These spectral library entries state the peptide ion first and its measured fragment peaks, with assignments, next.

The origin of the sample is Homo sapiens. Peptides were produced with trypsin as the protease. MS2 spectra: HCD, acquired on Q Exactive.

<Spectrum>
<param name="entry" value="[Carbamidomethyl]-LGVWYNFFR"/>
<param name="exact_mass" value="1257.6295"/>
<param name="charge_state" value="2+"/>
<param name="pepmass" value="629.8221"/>
<mz>87.056 87.100 88.040 96.993 98.097 101.071 102.055 110.071 112.087 120.081 128.107 129.066 129.102 130.065 130.086 133.042 136.075 141.066 141.101 143.118 143.129 147.113 155.081 155.118 157.133 158.092 159.091 169.133 171.112 171.149 173.128 175.119 183.112 183.149 185.128 185.164 187.088 187.107 187.144 197.127 199.071 199.180 200.139 201.123 213.086 215.139 226.118 227.175 228.134 229.117 233.165 235.144 237.123 242.149 242.188 244.166 245.131 247.144 249.123 254.149 258.108 261.158 263.138 265.118 271.175 272.175 273.525 278.115 286.153 288.202 290.150 294.179 299.208 305.160 318.148 322.153 322.187 326.174 327.203 330.180 342.204 350.148 360.197 425.180 464.190 469.254 472.277 506.232 544.278 566.266 583.291 611.387 651.347 707.381 746.360 867.378 906.463 932.438 1031.508 1088.527</mz>
<intensity>81 66 15 51 54 94 82 122 20 400 18 20 221 20 49 16 257 16 16 1000 26 124 16 20 55 43 208 52 46 21 213 263 78 29 23 15 19 28 70 50 15 71 128 118 20 56 16 27 618 27 15 20 66 25 15 22 14 18 45 16 19 16 16 29 22 16 16 20 19 64 15 16 17 27 18 22 17 20 61 15 26 17 20 15 28 22 16 15 16 26 73 27 15 27 203 19 17 270 97 209</intensity>
<assignment>"imm. N" "" "" "" "" "" "" "" "imm. R-NH3" "imm. F" "" "" "" "" "" "" "imm. Y" "" "" "a1" "" "" "" "" "" "y1-NH3" "imm. W" "" "b1" "" "" "y1" "" "" "" "" "" "" "" "" "" "" "a2" "" "" "" "" "" "b2" "" "" "" "" "" "" "" "" "" "" "" "" "" "" "" "" "" "" "int YN" "int VW" "" "" "" "a3" "y2-NH3" "" "int WY-CO" "y2" "" "b3" "" "" "int WY" "" "int YNF" "int WYN" "y3" "" "" "" "y4-NH3" "y4" "" "" "" "y5" "" "" "y6" "y7" "y8"</assignment>
</Spectrum>
Conf.: high